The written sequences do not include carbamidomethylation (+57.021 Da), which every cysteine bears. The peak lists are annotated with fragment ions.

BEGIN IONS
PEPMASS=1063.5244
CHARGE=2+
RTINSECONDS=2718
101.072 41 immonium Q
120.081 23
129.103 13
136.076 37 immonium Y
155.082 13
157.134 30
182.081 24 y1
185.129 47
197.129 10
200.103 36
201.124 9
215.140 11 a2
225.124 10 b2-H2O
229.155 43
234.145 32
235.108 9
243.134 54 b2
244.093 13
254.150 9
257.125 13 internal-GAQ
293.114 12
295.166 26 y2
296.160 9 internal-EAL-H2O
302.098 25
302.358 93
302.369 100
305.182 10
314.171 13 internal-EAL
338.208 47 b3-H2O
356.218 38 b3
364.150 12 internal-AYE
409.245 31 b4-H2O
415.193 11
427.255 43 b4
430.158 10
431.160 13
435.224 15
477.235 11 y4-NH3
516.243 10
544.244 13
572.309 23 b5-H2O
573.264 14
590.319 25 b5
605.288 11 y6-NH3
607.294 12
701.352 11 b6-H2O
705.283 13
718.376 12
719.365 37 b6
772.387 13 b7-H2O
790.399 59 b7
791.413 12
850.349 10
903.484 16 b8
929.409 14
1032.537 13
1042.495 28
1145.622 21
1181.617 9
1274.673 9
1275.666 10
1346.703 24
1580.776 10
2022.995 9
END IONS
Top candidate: ELLAYEALNNQGTSGAQALY (highly likely)
Modifications: none
Theoretical neutral mass: 2125.0328 Da
Precursor mass error: +0.7 ppm
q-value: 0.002
Neutral mass: 2125.034 Da
Order not shown by the fragments: E1-L2, N9-A18

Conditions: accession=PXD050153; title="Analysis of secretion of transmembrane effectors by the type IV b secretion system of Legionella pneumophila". The specimen is from Legionella pneumophila. Proteolytic enzyme: trypsin. Mass spectrometer: Q Exactive. Fragmentation method: HCD.